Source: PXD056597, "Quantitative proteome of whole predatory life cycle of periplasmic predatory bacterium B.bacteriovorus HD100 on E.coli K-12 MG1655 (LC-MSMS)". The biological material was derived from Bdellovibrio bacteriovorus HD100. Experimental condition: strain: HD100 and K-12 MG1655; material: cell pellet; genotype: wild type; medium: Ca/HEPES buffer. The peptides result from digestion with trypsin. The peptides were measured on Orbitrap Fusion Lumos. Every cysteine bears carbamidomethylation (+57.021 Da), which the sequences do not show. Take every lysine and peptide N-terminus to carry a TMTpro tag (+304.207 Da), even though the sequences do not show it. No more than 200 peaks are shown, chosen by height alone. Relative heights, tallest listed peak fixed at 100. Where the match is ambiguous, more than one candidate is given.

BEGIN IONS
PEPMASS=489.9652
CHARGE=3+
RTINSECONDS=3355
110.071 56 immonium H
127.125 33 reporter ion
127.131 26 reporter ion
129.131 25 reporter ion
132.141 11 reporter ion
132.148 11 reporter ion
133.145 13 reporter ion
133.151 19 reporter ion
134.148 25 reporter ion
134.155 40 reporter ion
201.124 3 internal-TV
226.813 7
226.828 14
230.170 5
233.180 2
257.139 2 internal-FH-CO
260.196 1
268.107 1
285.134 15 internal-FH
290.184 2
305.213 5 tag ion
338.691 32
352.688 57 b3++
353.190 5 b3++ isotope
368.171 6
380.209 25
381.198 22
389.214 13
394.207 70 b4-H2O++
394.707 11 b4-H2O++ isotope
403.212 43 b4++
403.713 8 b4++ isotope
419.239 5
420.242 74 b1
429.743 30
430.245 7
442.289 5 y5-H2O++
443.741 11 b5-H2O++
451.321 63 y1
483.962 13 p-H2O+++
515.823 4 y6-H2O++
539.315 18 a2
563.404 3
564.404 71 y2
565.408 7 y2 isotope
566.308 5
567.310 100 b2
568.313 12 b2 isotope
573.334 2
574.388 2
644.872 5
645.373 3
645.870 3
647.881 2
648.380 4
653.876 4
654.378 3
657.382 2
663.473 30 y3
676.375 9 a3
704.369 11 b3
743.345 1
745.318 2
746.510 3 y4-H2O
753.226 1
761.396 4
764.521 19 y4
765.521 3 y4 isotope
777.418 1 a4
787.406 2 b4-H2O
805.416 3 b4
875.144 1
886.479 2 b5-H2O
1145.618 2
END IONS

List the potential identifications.
DFHTVIK [0.99]

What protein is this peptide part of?
Probable transaldolase (tal, Q6MRM6), residues 38 to 44.